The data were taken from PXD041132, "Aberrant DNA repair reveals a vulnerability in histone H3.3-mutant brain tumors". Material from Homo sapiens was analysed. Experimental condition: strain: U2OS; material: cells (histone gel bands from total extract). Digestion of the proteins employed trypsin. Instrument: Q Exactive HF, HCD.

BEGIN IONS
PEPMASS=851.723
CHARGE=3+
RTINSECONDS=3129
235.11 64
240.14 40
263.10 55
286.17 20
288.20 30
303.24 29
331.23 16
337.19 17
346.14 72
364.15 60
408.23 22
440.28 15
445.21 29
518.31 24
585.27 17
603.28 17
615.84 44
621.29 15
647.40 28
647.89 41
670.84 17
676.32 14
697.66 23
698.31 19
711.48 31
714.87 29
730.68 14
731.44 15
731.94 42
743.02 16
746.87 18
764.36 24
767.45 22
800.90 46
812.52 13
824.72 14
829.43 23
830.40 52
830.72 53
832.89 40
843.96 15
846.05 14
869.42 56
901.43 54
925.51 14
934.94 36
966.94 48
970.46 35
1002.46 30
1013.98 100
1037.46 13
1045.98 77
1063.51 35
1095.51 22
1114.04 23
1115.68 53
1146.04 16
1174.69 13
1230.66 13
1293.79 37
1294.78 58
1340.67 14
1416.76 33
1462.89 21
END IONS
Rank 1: DFTVSAMHGDM[Oxidation]DQK[Propionyl]ERDVIMR - 0.90
Modified residues: oxidation on M11 and propionylation on K14 | Molecular formula: C105H169N31O37S3 | Calculated mass: 2552.1458 Da | Share of listed intensity explained: 56% | Backbone bonds with an ion: 10 of 20 | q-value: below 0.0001 | Protein match: Eukaryotic initiation factor 4A-I (EIF4A1, P60842) | Residues: 296-316 | Species: Homo sapiens | Precursor neutral mass: 2552.147 Da | Stretches of unproven order: D1-F2, G9-D10, M11-D12, Q13-D17, V18-R21
Identified fragments: 235.11 -> a2; 263.10 -> b2; 346.14 -> b3-H2O; 364.15 -> b3; 445.21 -> b4-H2O; 518.31 -> y4; 603.28 -> b6-H2O; 615.84 -> y9(2+); 621.29 -> b6; 714.87 -> y11-CH4SO(2+); 730.68 -> y18(3+); 746.87 -> y11(2+); 764.36 -> y19(3+); 800.90 -> y13-CH4SO(2+); 832.89 -> y13(2+); 846.05 -> p-NH3(3+); 869.42 -> y14-CH4SO(2+); 901.43 -> y14(2+); 934.94 -> y15-CH4SO(2+); 966.94 -> y15(2+); 970.46 -> y16-CH4SO(2+); 1002.46 -> y16(2+); 1013.98 -> y17-CH4SO(2+); 1037.46 -> y17-NH3(2+); 1045.98 -> y17(2+); 1063.51 -> y18-CH4SO(2+); 1095.51 -> y18(2+); 1114.04 -> y19-CH4SO(2+); 1146.04 -> y19(2+); 1230.66 -> y9